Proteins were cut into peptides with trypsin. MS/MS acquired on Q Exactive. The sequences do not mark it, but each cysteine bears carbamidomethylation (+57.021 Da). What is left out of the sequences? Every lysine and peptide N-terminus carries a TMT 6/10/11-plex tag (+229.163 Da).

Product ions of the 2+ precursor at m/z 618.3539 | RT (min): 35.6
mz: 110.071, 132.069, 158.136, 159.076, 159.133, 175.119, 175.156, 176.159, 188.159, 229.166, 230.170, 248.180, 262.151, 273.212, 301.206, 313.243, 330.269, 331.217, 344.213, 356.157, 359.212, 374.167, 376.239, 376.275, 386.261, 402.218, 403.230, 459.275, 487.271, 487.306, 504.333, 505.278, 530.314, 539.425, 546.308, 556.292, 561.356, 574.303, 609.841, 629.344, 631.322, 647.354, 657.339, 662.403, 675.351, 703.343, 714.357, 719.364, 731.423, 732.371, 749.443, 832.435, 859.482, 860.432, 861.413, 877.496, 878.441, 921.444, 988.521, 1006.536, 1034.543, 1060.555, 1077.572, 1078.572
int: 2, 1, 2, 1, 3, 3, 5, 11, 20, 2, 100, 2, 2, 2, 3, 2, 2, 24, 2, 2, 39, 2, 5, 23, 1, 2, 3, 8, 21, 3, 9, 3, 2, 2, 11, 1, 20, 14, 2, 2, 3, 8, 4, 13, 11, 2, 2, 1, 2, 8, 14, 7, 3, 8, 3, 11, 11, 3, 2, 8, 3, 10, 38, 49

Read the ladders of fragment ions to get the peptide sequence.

Precursor at m/z 618.3539 and 2+, hence neutral mass 1234.693 Da.

y series, C-terminal residue first, counted from water plus a proton (19.018):
y1 376.275: +357.257 = K(+229.16)
y2 504.333: +128.058 = Q
y3 561.356: +57.023 = G
y4 662.403: +101.047 = T
y6 877.496: +215.093 = a gap, perhaps N + T, or Q + S
From the end of the y ladder to the whole peptide (MH+): 358.20 = E with the terminal +229.16

The b ions, taken from the N-terminus, build up from a proton (1.007):
b1 359.212: +358.205 = E with the terminal +229.16
b2 487.271: +128.059 = Q
b3 574.303: +87.032 = S
b4 675.351: +101.048 = T
b5 732.371: +57.020 = G
b6 860.432: +128.061 = Q
Last b -> MH+ - H2O (whole peptide): 357.26 = K(+229.16)

With a calculated mass of 1234.692 Da, EQSTGQK is the matched peptide.

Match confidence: high
Matched peaks: TG internal 159.08, tag ion 230.17, a1+ 331.22, b1+ 359.21, QSTG internal 374.17, y1+ 376.28, a2+ 459.28, b2+ 487.27, y2-NH3+ 487.31, y2+ 504.33, a3+ 546.31, b3-H2O+ 556.29, y3+ 561.36, b3+ 574.30, parent-NH3++ 609.84, a4+ 647.35, b4-H2O+ 657.34, y4+ 662.40, b4+ 675.35, b5-H2O+ 714.36, y5-H2O+ 731.42, b5+ 732.37, a6+ 832.44, y6-H2O+ 859.48, b6+ 860.43, y6+ 877.50